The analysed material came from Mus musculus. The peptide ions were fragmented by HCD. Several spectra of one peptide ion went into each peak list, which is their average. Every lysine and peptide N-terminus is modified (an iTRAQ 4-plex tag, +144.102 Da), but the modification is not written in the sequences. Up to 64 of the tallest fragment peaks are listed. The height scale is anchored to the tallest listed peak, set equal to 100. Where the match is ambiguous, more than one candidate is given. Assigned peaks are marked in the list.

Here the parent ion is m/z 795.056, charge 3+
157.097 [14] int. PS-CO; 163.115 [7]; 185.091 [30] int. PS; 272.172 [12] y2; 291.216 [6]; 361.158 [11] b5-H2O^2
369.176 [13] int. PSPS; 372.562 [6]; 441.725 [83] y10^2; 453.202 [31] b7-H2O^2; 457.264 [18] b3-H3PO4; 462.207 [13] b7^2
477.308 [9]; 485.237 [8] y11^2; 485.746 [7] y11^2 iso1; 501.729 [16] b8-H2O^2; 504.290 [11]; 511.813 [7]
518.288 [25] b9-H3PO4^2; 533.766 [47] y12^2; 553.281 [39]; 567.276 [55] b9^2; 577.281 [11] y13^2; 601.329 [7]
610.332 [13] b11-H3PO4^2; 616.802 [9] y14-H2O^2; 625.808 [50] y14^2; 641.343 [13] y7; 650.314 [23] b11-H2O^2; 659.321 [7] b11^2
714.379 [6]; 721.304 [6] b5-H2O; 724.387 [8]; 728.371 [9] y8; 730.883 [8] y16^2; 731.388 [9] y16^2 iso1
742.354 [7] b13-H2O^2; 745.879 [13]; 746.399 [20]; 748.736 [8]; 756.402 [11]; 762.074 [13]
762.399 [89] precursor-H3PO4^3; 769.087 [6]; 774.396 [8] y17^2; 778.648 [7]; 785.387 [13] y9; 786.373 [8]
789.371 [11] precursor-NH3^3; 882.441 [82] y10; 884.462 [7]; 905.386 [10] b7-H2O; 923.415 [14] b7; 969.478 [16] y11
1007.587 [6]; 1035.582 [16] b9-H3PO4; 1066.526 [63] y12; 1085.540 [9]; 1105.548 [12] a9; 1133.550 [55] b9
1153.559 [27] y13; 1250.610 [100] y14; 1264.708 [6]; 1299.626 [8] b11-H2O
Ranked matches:
- SRS[+79.9663]PSPSPLPSPSPGSGPSAGPR (leaning)
- SRSPS[+79.9663]PSPLPSPSPGSGPSAGPR (doubtful)
- S[+79.9663]RSPSPSPLPSPSPGSGPSAGPR (doubtful)
Positional isomers that this scan does not fully resolve.
Protein match: SH3 and multiple ankyrin repeat domains protein 3 (Shank3, Q4ACU6); Residues: 1634-1656